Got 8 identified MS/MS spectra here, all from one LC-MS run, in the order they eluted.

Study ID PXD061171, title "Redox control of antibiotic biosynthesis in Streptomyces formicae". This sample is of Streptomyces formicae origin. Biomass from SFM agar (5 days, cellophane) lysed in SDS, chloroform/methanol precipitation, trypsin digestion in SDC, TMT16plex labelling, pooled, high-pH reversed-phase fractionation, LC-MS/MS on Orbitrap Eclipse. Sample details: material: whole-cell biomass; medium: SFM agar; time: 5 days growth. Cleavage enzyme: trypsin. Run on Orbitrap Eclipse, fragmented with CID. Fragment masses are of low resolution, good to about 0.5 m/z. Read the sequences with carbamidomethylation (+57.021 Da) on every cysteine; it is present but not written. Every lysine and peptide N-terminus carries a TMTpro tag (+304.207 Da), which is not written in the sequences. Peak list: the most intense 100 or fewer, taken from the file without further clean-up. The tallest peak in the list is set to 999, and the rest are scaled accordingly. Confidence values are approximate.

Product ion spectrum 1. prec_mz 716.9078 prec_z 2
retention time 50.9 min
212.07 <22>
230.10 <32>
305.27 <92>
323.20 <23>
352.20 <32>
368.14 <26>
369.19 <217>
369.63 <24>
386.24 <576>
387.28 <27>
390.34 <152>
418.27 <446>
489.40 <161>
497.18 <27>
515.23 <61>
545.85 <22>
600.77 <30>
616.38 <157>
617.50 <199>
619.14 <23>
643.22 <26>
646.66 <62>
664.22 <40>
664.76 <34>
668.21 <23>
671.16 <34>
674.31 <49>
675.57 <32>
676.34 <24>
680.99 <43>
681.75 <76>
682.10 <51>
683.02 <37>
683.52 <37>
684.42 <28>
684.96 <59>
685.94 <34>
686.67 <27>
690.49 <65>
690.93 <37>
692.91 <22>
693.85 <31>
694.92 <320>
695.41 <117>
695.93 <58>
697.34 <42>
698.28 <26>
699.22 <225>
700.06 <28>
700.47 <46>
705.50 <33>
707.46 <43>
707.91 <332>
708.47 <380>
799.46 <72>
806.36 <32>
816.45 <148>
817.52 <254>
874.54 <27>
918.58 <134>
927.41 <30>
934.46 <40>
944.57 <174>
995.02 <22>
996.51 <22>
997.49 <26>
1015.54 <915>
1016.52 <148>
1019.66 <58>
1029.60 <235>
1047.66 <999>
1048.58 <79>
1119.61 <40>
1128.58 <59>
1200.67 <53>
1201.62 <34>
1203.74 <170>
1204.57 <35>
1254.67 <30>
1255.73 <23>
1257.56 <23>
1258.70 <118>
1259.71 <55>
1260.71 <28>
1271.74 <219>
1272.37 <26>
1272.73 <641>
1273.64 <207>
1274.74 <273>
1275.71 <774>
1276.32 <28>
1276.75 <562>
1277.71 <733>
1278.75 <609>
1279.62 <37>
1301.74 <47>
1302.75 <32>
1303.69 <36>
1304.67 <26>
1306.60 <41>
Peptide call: IAQTVTEPNR (secure)
Matched intensity: 44%
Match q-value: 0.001
Protein match: Succinyl-diaminopimelate desuccinylase (KY5_5245, A0A291QFM9)
Annotation: 386.24 = y3 | 515.23 = y4 | 616.38 = y5 | 816.45 = y7 | 944.57 = y8 | 1015.54 = y9 | 418.27 = b1 | 489.40 = b2 | 617.50 = b3 | 817.52 = b5 | 918.58 = b6 | 1047.66 = b7 | 1258.70 = b9 | 369.19 = y3-NH3 | 697.34 = y6-H2O | 997.49 = y9-H2O | 1029.60 = b7-H2O | 390.34 = a1 | 690.49 = a4 | 1019.66 = a7 | 707.91 = precursor-H2O++ | 387.28 = y3 13C | 1016.52 = y9 13C | 1048.58 = b7 13C | 1259.71 = b9 13C

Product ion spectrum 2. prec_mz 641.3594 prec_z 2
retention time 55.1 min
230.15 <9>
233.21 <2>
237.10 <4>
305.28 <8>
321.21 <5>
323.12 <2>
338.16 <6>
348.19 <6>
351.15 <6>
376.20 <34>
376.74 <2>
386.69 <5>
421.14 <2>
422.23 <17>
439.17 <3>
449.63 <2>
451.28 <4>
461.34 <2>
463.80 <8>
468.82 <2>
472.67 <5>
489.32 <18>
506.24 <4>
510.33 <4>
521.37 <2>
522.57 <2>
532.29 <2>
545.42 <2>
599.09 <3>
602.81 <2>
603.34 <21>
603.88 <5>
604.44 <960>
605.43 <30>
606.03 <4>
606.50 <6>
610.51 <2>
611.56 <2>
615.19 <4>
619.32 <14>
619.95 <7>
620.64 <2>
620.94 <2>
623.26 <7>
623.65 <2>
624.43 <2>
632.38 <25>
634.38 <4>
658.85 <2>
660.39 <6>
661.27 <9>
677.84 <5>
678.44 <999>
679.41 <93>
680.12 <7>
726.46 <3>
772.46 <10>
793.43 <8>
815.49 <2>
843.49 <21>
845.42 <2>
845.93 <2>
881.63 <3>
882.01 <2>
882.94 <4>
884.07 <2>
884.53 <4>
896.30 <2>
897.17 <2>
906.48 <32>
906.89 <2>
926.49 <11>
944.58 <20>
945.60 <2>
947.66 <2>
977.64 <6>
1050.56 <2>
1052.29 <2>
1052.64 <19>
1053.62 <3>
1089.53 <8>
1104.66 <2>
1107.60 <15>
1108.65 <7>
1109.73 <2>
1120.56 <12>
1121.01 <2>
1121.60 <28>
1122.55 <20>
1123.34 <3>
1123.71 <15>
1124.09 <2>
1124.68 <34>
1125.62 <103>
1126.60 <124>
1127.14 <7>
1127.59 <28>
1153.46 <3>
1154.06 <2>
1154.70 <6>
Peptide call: AIDPAATYR (secure)
Matched intensity: 74%
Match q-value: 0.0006
Protein match: 5'-nucleotidase (KY5_3801c, A0A291QAT5)
Annotation: 678.44 = y6 | 906.48 = y8 | 376.20 = b1 | 604.44 = b3 | 843.49 = b6 | 632.38 = precursor-H2O++ | 605.43 = b3 13C | 679.41 = y6 13C

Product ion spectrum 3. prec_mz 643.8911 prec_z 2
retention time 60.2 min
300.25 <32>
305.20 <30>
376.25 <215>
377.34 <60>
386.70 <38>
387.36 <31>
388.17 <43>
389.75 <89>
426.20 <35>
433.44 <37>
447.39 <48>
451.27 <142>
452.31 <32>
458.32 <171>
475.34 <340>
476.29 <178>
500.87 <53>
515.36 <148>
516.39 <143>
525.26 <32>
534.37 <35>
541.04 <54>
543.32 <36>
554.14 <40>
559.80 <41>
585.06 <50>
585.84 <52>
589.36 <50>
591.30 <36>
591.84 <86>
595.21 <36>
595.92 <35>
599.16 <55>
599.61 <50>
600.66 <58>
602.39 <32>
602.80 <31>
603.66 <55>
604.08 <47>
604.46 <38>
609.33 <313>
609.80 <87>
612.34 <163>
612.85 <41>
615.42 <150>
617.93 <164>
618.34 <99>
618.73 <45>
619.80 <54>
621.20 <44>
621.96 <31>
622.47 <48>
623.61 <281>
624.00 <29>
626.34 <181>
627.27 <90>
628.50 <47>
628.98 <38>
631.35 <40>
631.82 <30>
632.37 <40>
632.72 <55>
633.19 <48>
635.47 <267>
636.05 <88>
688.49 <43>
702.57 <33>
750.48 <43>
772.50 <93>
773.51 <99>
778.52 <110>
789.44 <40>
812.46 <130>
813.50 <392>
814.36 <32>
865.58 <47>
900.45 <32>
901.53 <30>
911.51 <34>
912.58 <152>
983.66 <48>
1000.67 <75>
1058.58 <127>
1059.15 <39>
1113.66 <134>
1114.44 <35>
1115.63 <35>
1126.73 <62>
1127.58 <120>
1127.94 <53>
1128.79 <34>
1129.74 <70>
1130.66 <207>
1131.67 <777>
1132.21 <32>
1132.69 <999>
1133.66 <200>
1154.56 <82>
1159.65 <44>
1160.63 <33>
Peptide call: AVPAEQVLR (probable)
Matched intensity: 15%
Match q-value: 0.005
Protein match: Butyryl-CoA dehydrogenase (KY5_5837, A0A291QHD7)
Annotation: 387.36 = y3 | 515.36 = y4 | 812.46 = y7 | 911.51 = y8 | 376.25 = b1 | 475.34 = b2 | 772.50 = b5 | 900.45 = b6 | 626.34 = y5-H2O | 615.42 = a4 | 377.34 = b1 13C | 627.27 = y5-H2O 13C

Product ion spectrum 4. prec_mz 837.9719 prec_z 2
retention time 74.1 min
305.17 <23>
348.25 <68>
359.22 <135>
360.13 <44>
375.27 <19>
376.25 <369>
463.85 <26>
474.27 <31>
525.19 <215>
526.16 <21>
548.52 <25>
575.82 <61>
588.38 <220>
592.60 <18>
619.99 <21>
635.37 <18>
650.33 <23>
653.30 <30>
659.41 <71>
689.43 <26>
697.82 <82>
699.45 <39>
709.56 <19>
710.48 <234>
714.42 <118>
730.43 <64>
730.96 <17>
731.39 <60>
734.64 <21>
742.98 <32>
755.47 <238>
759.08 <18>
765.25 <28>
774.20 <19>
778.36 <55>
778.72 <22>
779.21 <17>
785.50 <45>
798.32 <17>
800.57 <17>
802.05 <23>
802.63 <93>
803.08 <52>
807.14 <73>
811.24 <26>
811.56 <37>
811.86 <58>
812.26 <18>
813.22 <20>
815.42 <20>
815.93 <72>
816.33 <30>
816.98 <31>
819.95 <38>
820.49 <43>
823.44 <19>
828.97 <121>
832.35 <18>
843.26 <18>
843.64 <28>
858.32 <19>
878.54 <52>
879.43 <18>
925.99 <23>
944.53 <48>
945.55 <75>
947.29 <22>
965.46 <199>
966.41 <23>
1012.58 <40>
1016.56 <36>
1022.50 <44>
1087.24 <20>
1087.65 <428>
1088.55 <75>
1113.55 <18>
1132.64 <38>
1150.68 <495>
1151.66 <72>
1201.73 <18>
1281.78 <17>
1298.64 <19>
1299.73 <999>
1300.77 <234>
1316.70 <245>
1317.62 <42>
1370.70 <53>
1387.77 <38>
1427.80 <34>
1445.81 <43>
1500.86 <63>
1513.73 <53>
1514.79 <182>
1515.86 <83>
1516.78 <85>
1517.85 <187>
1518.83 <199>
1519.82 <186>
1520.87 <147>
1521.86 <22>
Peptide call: APDAALTGTVDALR (secure)
Matched intensity: 44%
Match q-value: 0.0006
Protein match: Homoserine dehydrogenase (KY5_5472, A0A291QFA9)
Annotation: 359.22 = y3 | 474.27 = y4 | 945.55 = y9 | 1016.56 = y10 | 1087.65 = y11 | 1299.73 = y13 | 650.33 = y13++ | 376.25 = b1 | 588.38 = b3 | 659.41 = b4 | 730.43 = b5 | 843.64 = b6 | 944.53 = b7 | 1201.73 = b10 | 1316.70 = b11 | 1387.77 = b12 | 1500.86 = b13 | 714.42 = y7-NH3 | 348.25 = a1 | 828.97 = precursor-H2O++ | 360.13 = y3 13C | 1088.55 = y11 13C | 1300.77 = y13 13C | 1317.62 = b11 13C

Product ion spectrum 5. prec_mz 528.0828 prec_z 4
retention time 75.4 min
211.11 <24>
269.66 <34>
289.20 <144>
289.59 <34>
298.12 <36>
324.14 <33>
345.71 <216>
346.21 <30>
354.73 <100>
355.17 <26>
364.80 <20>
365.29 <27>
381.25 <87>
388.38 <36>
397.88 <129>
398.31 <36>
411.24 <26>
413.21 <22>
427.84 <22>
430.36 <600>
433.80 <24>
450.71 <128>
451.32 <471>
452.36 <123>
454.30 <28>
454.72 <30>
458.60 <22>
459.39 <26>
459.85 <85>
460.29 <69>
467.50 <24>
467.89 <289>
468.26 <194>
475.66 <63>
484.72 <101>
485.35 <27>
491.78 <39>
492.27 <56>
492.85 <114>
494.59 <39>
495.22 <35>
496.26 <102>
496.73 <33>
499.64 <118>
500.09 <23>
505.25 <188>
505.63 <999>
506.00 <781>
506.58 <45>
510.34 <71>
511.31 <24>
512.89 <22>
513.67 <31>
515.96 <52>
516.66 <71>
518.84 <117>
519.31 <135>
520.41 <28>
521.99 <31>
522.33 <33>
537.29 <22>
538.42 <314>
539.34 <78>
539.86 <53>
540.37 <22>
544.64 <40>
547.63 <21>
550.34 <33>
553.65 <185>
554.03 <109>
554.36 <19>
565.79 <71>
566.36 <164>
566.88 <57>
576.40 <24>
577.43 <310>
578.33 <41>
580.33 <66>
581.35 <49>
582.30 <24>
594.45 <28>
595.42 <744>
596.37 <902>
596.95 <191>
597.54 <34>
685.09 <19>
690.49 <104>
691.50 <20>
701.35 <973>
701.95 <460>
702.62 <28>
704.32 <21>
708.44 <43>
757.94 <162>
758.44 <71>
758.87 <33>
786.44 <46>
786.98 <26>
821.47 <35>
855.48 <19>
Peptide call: EKPDIPLIGSK (secure)
Matched intensity: 34%
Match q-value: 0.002
Protein match: Ribonuclease J (rnj, A0A291QGQ4)
Annotation: 451.32 = y1 | 538.42 = y2 | 595.42 = y3 | 708.44 = y4 | 354.73 = y4++ | 459.85 = y6++ | 596.37 = b5++ | 701.35 = b7++ | 757.94 = b8++ | 690.49 = y4-H2O | 452.36 = y1 13C | 539.34 = y2 13C

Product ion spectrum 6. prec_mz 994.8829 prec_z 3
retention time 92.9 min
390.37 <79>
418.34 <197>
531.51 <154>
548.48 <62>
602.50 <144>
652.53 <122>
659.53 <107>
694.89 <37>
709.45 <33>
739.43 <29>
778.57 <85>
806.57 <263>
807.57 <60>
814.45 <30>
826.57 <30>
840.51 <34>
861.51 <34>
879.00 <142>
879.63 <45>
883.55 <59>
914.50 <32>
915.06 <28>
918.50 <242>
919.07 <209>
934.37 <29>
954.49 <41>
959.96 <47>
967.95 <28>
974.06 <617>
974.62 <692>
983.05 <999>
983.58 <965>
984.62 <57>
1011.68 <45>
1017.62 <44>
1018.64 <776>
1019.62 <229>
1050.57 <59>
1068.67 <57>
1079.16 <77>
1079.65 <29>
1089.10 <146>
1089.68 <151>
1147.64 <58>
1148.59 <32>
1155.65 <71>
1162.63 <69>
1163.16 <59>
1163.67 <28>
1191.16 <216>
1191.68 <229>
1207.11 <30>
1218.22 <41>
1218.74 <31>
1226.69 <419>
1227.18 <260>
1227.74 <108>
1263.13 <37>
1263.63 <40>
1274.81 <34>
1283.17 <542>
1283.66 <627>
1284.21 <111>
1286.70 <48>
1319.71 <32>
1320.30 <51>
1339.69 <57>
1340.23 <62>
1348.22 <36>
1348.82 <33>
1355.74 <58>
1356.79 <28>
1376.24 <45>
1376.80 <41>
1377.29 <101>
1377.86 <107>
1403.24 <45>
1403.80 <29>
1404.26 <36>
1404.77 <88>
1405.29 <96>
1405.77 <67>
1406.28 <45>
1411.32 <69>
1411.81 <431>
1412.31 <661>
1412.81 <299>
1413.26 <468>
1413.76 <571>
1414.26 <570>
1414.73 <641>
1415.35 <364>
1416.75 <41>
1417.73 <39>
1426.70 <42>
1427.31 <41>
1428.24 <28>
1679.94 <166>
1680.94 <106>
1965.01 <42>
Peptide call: ILAGFPDERPGAVEASGGAGPASLIGLR (secure)
Matched intensity: 43%
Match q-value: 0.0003
Protein match: NADH-quinone oxidoreductase subunit E (KY5_4711, A0A291QDF1)
Annotation: 826.57 = y8 | 883.55 = y9 | 954.49 = y10 | 1011.68 = y11 | 1068.67 = y12 | 1155.65 = y13 | 1355.74 = y15 | 1679.94 = y19 | 840.51 = y19++ | 918.50 = y20++ | 1965.01 = y21 | 983.05 = y21++ | 1089.10 = y23++ | 1162.63 = y24++ | 1191.16 = y25++ | 1283.66 = y27++ | 418.34 = b1 | 531.51 = b2 | 602.50 = b3 | 659.53 = b4 | 806.57 = b5 | 1018.64 = b7 | 1147.64 = b8 | 652.53 = b9++ | 814.45 = b13++ | 879.00 = b14++ | 914.50 = b15++ | 1079.16 = b20++ | 1263.13 = b24++ | 1319.71 = b25++ | 1348.22 = b26++ | 1404.77 = b27++ | 974.06 = y21-H2O++ | 1286.70 = b9-NH3 | 390.37 = a1 | 778.57 = a5 | 1226.69 = y14 or y26++ | 807.57 = b5 13C | 1019.62 = b7 13C | 1148.59 = b8 13C | 1356.79 = y15 13C | 1680.94 = y19 13C

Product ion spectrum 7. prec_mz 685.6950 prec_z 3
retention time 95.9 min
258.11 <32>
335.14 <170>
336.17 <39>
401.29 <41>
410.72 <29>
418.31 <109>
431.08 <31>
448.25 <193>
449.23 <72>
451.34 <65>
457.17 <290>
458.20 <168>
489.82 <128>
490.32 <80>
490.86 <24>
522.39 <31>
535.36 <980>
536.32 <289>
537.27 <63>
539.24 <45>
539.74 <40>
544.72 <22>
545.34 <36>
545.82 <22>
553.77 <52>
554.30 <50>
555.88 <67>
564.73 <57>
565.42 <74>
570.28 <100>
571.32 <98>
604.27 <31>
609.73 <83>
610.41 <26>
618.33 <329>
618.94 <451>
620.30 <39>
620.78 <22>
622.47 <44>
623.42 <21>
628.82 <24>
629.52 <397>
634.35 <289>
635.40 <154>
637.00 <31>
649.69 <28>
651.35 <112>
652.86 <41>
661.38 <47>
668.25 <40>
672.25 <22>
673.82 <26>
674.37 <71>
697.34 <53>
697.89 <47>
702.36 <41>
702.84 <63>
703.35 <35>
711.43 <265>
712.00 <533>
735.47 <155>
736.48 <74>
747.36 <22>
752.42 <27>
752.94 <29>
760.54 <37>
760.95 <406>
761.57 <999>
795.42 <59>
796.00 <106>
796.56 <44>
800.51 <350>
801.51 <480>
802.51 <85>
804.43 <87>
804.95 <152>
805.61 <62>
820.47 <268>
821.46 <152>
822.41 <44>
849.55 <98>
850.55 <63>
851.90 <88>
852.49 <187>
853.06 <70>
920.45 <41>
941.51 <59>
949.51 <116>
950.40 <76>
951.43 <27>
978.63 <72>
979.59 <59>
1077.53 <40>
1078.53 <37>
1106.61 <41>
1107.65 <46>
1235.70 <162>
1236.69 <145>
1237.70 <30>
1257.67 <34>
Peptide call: LFGLNEQEWVSLCR (secure)
Matched intensity: 43%
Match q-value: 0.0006
Protein match: DNA-binding protein (KY5_0337, A0A291Q1I0)
Annotation: 335.14 = y2 | 448.25 = y3 | 535.36 = y4 | 634.35 = y5 | 820.47 = y6 | 949.51 = y7 | 1077.53 = y8 | 539.24 = y8++ | 418.31 = b1 | 565.42 = b2 | 622.47 = b3 | 735.47 = b4 | 849.55 = b5 | 978.63 = b6 | 489.82 = b6++ | 1106.61 = b7 | 1235.70 = b8 | 618.33 = b8++ | 711.43 = b9++ | 760.95 = b10++ | 804.43 = b11++ | 851.90 = b12-H2O++ | 449.23 = y3 13C | 536.32 = y4 13C | 623.42 = b3 13C | 635.40 = y5 13C | 736.48 = b4 13C | 821.46 = y6 13C | 850.55 = b5 13C | 950.40 = y7 13C | 1236.69 = b8 13C

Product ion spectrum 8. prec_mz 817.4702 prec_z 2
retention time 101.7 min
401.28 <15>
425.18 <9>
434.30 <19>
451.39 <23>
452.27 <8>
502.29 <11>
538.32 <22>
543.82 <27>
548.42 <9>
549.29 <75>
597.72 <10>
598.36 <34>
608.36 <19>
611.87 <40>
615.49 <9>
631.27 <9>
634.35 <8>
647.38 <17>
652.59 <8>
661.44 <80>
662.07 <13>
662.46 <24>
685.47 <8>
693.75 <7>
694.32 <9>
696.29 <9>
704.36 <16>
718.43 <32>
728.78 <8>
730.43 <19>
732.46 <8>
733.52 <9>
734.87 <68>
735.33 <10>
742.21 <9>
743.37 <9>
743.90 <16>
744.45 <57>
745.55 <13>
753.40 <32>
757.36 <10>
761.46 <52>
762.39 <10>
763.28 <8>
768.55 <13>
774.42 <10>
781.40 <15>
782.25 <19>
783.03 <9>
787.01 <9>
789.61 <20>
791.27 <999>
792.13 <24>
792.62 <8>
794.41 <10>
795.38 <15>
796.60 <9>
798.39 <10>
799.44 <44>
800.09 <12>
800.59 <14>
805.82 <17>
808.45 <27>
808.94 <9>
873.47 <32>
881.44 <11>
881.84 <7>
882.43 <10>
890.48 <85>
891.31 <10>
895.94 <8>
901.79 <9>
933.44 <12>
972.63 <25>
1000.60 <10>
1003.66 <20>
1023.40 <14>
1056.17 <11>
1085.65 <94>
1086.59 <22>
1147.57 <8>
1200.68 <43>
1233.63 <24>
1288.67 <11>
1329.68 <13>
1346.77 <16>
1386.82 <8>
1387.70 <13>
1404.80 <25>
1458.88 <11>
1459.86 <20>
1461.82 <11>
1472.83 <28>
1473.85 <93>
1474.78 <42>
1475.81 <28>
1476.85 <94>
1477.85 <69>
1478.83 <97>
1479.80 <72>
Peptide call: EDLVELTELLR (secure)
Matched intensity: 17%
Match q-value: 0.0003
Protein match: Uncharacterized protein (KY5_2807, A0A291Q8L1)
Annotation: 744.45 = y6 | 873.47 = y7 | 972.63 = y8 | 1085.65 = y9 | 1200.68 = y10 | 549.29 = b2 | 761.46 = b4 | 890.48 = b5 | 1003.66 = b6 | 1233.63 = b8 | 808.45 = precursor-H2O++ | 745.55 = y6 13C | 762.39 = b4 13C | 891.31 = b5 13C